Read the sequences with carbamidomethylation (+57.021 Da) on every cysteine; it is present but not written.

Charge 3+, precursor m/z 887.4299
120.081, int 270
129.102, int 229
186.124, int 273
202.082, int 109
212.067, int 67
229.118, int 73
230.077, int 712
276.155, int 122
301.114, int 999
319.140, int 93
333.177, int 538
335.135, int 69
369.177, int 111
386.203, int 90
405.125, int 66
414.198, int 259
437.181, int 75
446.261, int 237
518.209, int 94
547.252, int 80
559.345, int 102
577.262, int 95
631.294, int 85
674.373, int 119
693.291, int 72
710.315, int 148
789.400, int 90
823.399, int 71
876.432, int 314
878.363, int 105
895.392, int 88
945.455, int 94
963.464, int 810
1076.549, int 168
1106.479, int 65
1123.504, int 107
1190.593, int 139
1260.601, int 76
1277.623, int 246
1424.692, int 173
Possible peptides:
1. DNAIYNGFIDIFSNLSSDDLLGKE (firm)
Modifications: none; Chemical formula: C118H178N28O42; Calculated mass: 2659.2653 Da; Explained intensity: 88%; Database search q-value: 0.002; Protein: Condensin complex subunit 1 (YCS4, Q06156); Stretches of unproven order: D1-N2, N6-F8, I9-D10, K23-E24
Annotation: 301.114 is b3+, 963.464 is y9+, 230.077 is b2+, 333.177 is y3+, 876.432 is y8+, 186.124 is internal GK, 120.081 is immonium F, 414.198 is b4+, 1277.623 is y12+, 446.261 is y4+, 1424.692 is y13+, 1076.549 is y10+, 1190.593 is y11+, 276.155 is y2+, 674.373 is y6+, 202.082 is a2+, 1123.504 is b10+, 878.363 is b8-NH3+, 559.345 is y5+, 577.262 is b5+, 945.455 is y9-H2O+, 319.140 is internal NGF, 386.203 is a4+, 789.400 is y7+, 895.392 is b8+, 1260.601 is y12-NH3+, 229.118 is internal ID, 335.135 is internal YNG, 212.067 is b2-H2O+, 405.125 is internal SSDD, 1106.479 is b10-NH3+

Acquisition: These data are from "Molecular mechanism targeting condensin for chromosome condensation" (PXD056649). The material is from Saccharomyces cerevisiae. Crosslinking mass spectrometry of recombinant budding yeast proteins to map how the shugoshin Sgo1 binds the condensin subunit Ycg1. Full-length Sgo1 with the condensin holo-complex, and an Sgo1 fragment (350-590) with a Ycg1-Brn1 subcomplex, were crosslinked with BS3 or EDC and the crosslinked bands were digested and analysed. Purified proteins crosslinked with BS3 (or EDC/NHS), resolved by SDS-PAGE, bands reduced, alkylated, digested with GluC plus trypsin or trypsin only; EASY-Spray 50 cm C18 nanoLC, Orbitrap Fusion Lumos, high/high MS and MS2 in Orbitrap. Conditions of this sample: material: recombinant full-length Sgo1 with condensin holo-complex; treatment: BS3 crosslinking; extract: gel band, GluC then trypsin digest. The peptides result from digestion with trypsin. Analysis was carried out on Orbitrap Fusion Lumos.